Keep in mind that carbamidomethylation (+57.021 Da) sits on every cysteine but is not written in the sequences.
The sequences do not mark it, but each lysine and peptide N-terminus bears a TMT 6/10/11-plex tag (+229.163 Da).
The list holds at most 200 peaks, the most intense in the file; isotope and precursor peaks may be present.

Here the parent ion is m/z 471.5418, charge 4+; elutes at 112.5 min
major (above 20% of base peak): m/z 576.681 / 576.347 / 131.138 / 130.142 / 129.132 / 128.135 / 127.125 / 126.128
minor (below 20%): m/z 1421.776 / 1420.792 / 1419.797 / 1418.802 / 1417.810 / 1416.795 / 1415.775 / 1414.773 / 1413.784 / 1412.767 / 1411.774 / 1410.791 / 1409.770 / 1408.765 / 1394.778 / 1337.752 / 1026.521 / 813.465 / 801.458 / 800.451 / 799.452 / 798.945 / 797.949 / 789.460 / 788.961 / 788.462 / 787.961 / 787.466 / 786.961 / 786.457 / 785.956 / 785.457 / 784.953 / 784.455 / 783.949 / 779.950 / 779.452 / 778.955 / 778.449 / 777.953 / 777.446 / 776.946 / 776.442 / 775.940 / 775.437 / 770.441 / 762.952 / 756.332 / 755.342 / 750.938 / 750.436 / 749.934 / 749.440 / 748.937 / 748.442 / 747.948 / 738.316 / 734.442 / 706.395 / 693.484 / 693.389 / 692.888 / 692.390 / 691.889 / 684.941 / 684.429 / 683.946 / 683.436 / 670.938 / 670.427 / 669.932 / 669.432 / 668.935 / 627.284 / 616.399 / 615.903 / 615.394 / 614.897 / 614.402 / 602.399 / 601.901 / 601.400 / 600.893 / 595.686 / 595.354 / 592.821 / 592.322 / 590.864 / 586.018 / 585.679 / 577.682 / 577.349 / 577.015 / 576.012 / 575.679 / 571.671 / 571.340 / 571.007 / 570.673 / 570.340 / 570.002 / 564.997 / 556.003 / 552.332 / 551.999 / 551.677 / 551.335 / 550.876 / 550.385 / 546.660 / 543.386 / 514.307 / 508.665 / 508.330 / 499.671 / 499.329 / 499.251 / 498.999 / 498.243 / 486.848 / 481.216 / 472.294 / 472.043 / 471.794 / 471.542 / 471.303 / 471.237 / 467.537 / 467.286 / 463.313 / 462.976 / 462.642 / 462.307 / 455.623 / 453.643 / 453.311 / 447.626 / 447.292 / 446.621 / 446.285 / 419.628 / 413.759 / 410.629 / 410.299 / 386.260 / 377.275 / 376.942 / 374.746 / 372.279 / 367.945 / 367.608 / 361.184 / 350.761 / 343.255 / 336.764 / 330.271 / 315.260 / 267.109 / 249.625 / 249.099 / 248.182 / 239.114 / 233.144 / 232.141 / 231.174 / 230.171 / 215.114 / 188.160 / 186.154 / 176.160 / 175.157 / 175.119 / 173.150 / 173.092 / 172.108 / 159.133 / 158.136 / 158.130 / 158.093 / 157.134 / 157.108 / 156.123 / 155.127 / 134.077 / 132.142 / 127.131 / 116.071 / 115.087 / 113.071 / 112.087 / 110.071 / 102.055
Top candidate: LKAKQEHEGR (99%)
Calculated mass: 1882.1357 Da | Share of listed intensity explained: 62% | Observed mass: 1882.138 Da
Ions assigned: 175.12 = y1; 232.14 = y2; 361.18 = y3; 498.24 = y4; 249.63 = y4++; 627.28 = y5; 755.34 = y6; 592.32 = y8++; 514.31 = y9+++; 343.26 = b1; 350.76 = b2++; 376.94 = b4+++; 419.63 = b5+++; 462.64 = b6+++; 508.33 = b7+++; 157.11 = y1-H2O; 158.09 = y1-NH3; 215.11 = y2-NH3; 481.22 = y4-NH3; 738.32 = y6-NH3; 377.28 = b3-H2O++; 684.94 = b6-NH3++; 315.26 = a1; 467.29 = prec-NH3++++; 471.54 = prec++++; 102.06 = immonium E; 110.07 = immonium H; 112.09 = immonium R-NH3; 230.17 = whole tag; 126.13 = reporter ion; 127.13 = reporter ion; 127.13 = reporter ion; 128.14 = reporter ion; 129.13 = reporter ion; 130.14 = reporter ion; 131.14 = reporter ion; 132.14 = reporter ion 13C; 231.17 = whole tag 13C; 233.14 = y2 13C; 462.98 = b6+++ 13C; 463.31 = b6+++ 13C2; 467.54 = prec-NH3++++ 13C; 471.79 = prec++++ 13C; 472.04 = prec++++ 13C2; 472.29 = prec++++ 13C3; 499.25 = y4 13C; 508.67 = b7+++ 13C; 592.82 = y8++ 13C

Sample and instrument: Source species: Mus musculus. Conditions of this sample: strain: C3H/10T1/2; material: cell lysate; extract: 4xS1m aptamer RNA pulldown, RNase A eluate. The peptides result from digestion with trypsin. Note that the data were acquired on LTQ Orbitrap Elite with HCD fragmentation.